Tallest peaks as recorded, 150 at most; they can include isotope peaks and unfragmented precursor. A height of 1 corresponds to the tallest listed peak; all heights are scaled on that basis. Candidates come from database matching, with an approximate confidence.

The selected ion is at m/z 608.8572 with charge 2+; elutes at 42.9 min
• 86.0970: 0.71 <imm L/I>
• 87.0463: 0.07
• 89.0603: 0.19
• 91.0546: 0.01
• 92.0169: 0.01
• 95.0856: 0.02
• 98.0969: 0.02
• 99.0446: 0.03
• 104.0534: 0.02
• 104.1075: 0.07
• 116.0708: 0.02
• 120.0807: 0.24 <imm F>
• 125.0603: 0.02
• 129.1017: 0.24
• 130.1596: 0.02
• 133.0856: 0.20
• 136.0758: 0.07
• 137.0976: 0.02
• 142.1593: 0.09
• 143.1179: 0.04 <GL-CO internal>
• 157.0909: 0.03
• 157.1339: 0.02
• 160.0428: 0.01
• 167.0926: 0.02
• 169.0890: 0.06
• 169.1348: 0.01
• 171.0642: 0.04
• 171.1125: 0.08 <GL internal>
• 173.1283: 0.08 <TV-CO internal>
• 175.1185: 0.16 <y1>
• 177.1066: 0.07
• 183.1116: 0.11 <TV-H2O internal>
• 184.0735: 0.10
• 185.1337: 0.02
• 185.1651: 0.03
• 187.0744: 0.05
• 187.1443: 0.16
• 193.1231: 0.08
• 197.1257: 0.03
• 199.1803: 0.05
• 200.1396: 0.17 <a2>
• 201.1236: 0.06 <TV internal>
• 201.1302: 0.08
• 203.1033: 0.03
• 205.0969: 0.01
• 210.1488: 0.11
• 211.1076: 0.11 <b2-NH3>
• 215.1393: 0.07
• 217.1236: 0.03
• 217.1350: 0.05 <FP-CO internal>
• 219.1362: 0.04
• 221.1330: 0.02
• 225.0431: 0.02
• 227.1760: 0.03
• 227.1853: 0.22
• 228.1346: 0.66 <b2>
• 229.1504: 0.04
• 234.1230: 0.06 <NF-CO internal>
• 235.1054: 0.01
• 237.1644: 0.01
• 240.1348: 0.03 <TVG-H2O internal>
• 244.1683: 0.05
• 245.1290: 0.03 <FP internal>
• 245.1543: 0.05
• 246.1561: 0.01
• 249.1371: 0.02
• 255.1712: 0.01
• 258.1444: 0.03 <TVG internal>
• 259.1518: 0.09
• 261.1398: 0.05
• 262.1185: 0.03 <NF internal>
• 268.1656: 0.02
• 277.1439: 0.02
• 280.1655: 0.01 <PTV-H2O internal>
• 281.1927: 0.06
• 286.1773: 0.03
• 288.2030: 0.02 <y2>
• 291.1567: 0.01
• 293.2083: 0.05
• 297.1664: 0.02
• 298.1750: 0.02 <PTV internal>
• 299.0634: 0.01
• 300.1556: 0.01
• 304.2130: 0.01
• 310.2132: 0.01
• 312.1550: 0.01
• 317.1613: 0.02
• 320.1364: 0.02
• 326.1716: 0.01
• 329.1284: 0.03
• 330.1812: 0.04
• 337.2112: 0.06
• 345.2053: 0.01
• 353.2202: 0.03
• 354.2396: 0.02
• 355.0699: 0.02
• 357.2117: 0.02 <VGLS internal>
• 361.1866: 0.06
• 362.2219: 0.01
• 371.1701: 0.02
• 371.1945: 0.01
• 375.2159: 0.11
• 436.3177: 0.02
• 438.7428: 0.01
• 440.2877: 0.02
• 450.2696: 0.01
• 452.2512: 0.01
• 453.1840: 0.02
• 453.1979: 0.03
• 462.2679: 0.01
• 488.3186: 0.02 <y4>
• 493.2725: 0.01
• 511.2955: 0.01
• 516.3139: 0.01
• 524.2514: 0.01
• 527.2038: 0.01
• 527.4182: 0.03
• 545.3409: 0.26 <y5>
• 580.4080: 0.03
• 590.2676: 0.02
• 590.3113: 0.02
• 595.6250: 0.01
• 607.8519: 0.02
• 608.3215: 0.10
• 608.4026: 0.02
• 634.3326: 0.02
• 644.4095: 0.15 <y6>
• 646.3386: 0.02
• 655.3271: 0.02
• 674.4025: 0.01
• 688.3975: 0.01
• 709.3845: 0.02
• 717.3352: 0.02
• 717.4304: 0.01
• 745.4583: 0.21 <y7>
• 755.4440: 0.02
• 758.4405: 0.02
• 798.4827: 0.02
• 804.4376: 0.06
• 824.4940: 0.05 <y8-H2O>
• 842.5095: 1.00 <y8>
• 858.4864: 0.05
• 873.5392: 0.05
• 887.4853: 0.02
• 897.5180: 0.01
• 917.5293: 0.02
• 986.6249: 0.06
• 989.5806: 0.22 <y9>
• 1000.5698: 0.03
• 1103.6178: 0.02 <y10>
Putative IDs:
#1 INFPTVGLSLR	very high
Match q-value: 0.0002
Stretches of unproven order: L8-S9

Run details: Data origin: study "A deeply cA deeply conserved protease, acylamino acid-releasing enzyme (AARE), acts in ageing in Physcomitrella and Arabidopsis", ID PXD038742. The study examines the role of acylamino acid-releasing enzymes (AARE), proteases acting on oxidized proteins, in plant ageing in the moss Physcomitrella and in Arabidopsis. Proteomics here covers immunoprecipitations of Citrine-tagged PpAARE isoforms from Physcomitrella protonema to identify the tagged protein and its interaction partners, including other AARE isoforms. Sample details: organism: Physcomitrella patens. Digest: trypsin. The mass spectrometer was Q Exactive.